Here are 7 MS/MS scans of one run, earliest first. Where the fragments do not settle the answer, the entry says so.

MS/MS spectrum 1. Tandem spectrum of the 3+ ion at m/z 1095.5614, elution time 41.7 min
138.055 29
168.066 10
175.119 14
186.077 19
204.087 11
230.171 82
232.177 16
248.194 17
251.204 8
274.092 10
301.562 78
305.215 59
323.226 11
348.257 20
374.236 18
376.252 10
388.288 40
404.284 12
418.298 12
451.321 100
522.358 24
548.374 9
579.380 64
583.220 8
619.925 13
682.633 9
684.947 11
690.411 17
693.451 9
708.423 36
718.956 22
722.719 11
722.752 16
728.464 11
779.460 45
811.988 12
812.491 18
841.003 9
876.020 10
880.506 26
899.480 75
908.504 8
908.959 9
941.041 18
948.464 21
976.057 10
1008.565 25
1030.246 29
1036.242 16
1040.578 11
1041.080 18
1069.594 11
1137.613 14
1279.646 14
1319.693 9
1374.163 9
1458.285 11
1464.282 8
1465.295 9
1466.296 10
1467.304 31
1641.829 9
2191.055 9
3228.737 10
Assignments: 451.321 -> y1, 522.358 -> y2, 579.380 -> y3, 708.423 -> y4, 779.460 -> y5, 880.506 -> y6, 1008.565 -> y8, 1137.613 -> y9, 690.411 -> y4-H2O, 619.925 -> b3-H3PO4++, 305.215 -> tag ion
Match: [TMTpro]-S[Phospho]K[TMTpro]K[TMTpro]ES[Phospho]GEGAEAEGATAEGAK[TMTpro] at M+1 [highly likely, 90%]
Bonds covered: 8 of 19; Measured neutral mass: 3283.662 Da (M+1 peak); Order taken from the database: S1-A11, G13-A14

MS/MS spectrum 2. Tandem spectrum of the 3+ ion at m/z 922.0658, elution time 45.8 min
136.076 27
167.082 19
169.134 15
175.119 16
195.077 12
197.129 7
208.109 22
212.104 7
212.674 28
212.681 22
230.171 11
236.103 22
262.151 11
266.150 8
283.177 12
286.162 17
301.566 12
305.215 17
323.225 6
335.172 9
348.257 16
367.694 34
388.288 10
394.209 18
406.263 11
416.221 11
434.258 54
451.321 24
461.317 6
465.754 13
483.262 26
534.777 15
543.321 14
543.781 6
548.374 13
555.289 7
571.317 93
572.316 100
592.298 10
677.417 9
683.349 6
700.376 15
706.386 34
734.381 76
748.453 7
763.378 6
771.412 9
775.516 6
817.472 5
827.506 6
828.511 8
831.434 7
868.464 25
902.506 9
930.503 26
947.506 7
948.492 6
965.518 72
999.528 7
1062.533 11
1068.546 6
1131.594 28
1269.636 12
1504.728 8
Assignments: 175.119 -> y1, 262.151 -> y2, 572.316 -> y6, 700.376 -> y7, 771.412 -> y8, 868.464 -> y9, 965.518 -> y10, 483.262 -> y10++, 434.258 -> b1, 571.317 -> b2, 286.162 -> b2++, 734.381 -> b3, 367.694 -> b3++, 831.434 -> b4, 416.221 -> b4++, 930.503 -> b5, 465.754 -> b5++, 555.289 -> y6-NH3, 683.349 -> y7-NH3, 947.506 -> y10-H2O, 948.492 -> y10-NH3, 1131.594 -> y12-H3PO4, 999.528 -> b6-H2O, 543.781 -> b7-H3PO4++, 406.263 -> a1, 543.321 -> a2, 706.386 -> a3, 902.506 -> a5, 169.134 -> internal PV-CO, 197.129 -> internal PV, 212.104 -> internal PGG, 266.150 -> internal PPA, 394.209 -> internal PPAQ, 136.076 -> Y immonium, 305.215 -> tag ion
Match: [TMTpro]-EHYPVSS[Phospho]PSS[Phospho]PS[Phospho]PPAQPGGVSR [more likely than not, 70%]; or [TMTpro]-EHYPVS[Phospho]SPSS[Phospho]PS[Phospho]PPAQPGGVSR [less likely, 10%]; or [TMTpro]-EHYPVSS[Phospho]PS[Phospho]SPS[Phospho]PPAQPGGVSR [less likely, 10%]
Too few site-determining ions to place the modification firmly.
Measured neutral mass: 2763.176 Da

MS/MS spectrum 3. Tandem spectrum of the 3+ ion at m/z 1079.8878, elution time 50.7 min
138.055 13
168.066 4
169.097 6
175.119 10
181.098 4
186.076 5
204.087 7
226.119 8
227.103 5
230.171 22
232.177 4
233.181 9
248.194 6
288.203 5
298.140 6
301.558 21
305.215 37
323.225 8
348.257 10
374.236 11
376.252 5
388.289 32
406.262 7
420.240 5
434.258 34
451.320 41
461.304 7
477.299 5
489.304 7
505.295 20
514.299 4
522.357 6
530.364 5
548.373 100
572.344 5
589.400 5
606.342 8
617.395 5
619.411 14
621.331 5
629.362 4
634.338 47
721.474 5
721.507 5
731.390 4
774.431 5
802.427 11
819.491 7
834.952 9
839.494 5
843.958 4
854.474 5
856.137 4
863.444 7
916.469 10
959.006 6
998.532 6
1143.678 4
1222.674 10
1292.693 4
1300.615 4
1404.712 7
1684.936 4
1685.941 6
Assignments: 451.320 -> y1, 548.373 -> y2, 619.411 -> y3, 839.494 -> y5, 1222.674 -> y9, 434.258 -> b1, 505.295 -> b2, 634.338 -> b3, 731.390 -> b4, 802.427 -> b5, 916.469 -> b6, 530.364 -> y2-H2O, 1300.615 -> b19-NH3++, 406.262 -> a1, 477.299 -> a2, 606.342 -> a3, 774.431 -> a5, 169.097 -> internal PA, 226.119 -> internal PQ, 227.103 -> internal EP, 298.140 -> internal AEP, 617.395 -> internal PSK[TMTpro], 305.215 -> tag ion
Match: [TMTpro]-EAEPANS[Phospho]QGEPSK[TMTpro]PQASGYAPK[TMTpro] at M+2 [about even, 50%]; or [TMTpro]-EAEPANS[Phospho]Q[Deamidated]GEPSK[TMTpro]PQASGYAPK[TMTpro] at M+1 [less likely, 30%]; or [TMTpro]-EAEPANSQGEPS[Phospho]K[TMTpro]PQASGYAPK[TMTpro] at M+2 [less likely, 15%]
Measured neutral mass: 3236.642 Da (M+2 peak)

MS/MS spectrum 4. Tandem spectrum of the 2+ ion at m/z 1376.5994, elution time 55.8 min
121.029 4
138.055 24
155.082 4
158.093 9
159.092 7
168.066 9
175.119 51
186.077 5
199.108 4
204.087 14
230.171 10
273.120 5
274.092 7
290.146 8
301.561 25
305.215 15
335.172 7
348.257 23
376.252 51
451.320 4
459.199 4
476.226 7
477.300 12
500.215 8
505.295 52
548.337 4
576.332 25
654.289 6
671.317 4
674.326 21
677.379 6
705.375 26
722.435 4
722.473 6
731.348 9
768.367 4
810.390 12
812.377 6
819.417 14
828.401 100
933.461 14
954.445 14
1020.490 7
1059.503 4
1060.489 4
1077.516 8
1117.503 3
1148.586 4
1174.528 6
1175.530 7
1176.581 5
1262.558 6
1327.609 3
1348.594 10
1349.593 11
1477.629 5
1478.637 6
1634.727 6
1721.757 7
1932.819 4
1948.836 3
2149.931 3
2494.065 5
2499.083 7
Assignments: 175.119 -> y1, 290.146 -> y2, 476.226 -> y3, 674.326 -> y5, 731.348 -> y6, 828.401 -> y7, 376.252 -> b1, 505.295 -> b2, 576.332 -> b3, 705.375 -> b4, 819.417 -> b5, 933.461 -> b6, 1020.490 -> b7, 1077.516 -> b8, 1176.581 -> b9, 158.093 -> y1-NH3, 273.120 -> y2-NH3, 459.199 -> y3-NH3, 810.390 -> y7-H2O, 954.445 -> y9-H3PO4, 1117.503 -> y10-H3PO4, 1174.528 -> y11-H3PO4, 1348.594 -> y13-H3PO4, 1477.629 -> y14-H3PO4, 1948.836 -> y19-H3PO4, 1059.503 -> b8-H2O, 1060.489 -> b8-NH3, 348.257 -> a1, 477.300 -> a2, 548.337 -> a3, 677.379 -> a4, 1148.586 -> a9, 155.082 -> internal PG, 199.108 -> internal PT, 500.215 -> internal PTWD, 654.289 -> internal PGPTWD, 159.092 -> W immonium, 305.215 -> tag ion, 1175.530 -> y11-H3PO4 13C, 1349.593 -> y13-H3PO4 13C, 1478.637 -> y14-H3PO4 13C
Match: [TMTpro]-AEAENNSGVESSGYGS[Phospho]PGPTWDR at M+1 [almost certain, 99%]
Bonds covered: 15 of 22; Measured neutral mass: 2751.184 Da (M+1 peak); Order taken from the database: E10-S16, P19-T20

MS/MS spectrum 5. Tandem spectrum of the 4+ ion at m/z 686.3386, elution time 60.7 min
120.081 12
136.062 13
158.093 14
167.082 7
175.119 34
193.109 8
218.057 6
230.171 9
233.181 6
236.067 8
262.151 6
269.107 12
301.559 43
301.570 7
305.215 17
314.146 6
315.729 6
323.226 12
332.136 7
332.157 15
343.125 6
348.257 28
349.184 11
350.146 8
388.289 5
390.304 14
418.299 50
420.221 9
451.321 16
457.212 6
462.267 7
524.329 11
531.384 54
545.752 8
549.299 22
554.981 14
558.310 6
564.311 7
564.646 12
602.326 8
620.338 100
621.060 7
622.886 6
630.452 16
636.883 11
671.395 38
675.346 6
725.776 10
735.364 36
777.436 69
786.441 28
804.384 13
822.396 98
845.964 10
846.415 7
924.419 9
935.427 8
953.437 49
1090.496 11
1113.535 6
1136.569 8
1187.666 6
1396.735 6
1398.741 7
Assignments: 175.119 -> y1, 262.151 -> y2, 349.184 -> y3, 462.267 -> y4, 549.299 -> y5, 620.338 -> y6, 735.364 -> y7, 822.396 -> y8, 953.437 -> y9, 1090.496 -> y10, 545.752 -> y10++, 418.299 -> b1, 531.384 -> b2, 630.452 -> b3, 524.329 -> b7++, 636.883 -> b9++, 158.093 -> y1-NH3, 332.157 -> y3-NH3, 602.326 -> y6-H2O, 804.384 -> y8-H2O, 935.427 -> y9-H2O, 1113.535 -> y21-H3PO4++, 671.395 -> b10-H3PO4++, 777.436 -> b12-H3PO4++, 845.964 -> b13-H3PO4++, 390.304 -> a1, 269.107 -> internal HM, 350.146 -> internal PDH, 305.215 -> tag ion
Match: [TMTpro]-ILVSSSRPQS[Phospho]PDHMSDASISSR at M+1 [more likely than not, 70%]; or [TMTpro]-ILVS[Phospho]SSRPQSPDHMSDASISSR at M+1 [less likely, 15%]; or [TMTpro]-ILVSS[Phospho]SRPQSPDHMSDASISSR at M+1 [less likely, 5%]
Too few site-determining ions to place the modification firmly.
Measured neutral mass: 2741.325 Da (M+1 peak)

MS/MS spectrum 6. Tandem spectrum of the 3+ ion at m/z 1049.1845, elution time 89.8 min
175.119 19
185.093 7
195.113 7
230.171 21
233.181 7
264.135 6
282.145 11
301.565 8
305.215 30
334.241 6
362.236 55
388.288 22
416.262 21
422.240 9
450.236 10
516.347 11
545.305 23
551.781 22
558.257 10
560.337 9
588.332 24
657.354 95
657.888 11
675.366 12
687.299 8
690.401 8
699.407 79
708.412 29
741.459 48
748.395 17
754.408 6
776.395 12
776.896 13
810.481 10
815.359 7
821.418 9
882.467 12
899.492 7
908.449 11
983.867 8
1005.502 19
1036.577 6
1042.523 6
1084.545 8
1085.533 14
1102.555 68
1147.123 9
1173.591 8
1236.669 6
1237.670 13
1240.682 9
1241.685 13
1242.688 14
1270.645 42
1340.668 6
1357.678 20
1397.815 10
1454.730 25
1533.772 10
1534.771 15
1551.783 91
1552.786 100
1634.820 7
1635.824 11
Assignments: 175.119 -> y1, 1005.502 -> y10, 1102.555 -> y11, 551.781 -> y11++, 1173.591 -> y12, 1270.645 -> y13, 362.236 -> b1, 1084.545 -> y11-H2O, 1085.533 -> y11-NH3, 1340.668 -> y28-NH3++, 334.241 -> a1, 305.215 -> tag ion
Match: [+304.2071]-GSVLAVC[+58.0055]ETAASAQPAGPAPARAASGGC[+58.0055]VR [less likely, 35%]
Measured neutral mass: 3144.532 Da

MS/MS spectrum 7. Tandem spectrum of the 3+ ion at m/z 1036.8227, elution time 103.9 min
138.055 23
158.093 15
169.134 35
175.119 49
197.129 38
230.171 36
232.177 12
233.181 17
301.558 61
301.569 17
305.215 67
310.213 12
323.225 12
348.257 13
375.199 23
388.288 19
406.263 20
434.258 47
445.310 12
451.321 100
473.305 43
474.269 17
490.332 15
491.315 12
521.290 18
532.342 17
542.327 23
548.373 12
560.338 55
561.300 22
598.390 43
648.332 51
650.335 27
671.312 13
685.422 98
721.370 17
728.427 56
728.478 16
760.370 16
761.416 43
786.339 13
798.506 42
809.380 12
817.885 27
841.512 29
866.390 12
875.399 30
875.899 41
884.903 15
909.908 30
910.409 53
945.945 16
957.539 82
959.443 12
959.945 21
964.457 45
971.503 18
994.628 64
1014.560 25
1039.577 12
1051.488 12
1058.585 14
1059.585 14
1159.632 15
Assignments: 451.321 -> y1, 598.390 -> y2, 685.422 -> y3, 798.506 -> y4, 994.628 -> y6, 434.258 -> b1, 521.290 -> b2, 650.335 -> b3, 721.370 -> b4, 964.457 -> b6, 1051.488 -> b7, 760.370 -> b12-H3PO4++, 817.885 -> b13-H3PO4++, 875.399 -> b14-H3PO4++, 406.263 -> a1, 310.213 -> internal PVI, 305.215 -> tag ion, 875.899 -> b14-H3PO4++ 13C
Match: [TMTpro]-ESEAQDSVSRGS[Phospho]DDS[Phospho]VPVISFK[TMTpro] at M+1 [about even, 60%]; or [TMTpro]-ESEAQDSVS[Phospho]RGSDDS[Phospho]VPVISFK[TMTpro] at M+1 [less likely, 35%]
Too few site-determining ions to place the modification firmly.
Measured neutral mass: 3107.446 Da (M+1 peak)

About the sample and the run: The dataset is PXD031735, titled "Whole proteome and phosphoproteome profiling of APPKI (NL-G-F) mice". The sample was taken from Mus musculus. Brain proteome and phosphoproteome of APP knock-in (NL-G-F) mice were profiled with TMT labelling and compared with wild type controls to understand molecular changes in amyloid pathology. Recorded for this sample: material: brain. The protein sample was treated with trypsin for digestion. Instrument = Q Exactive HF; fragmentation = HCD.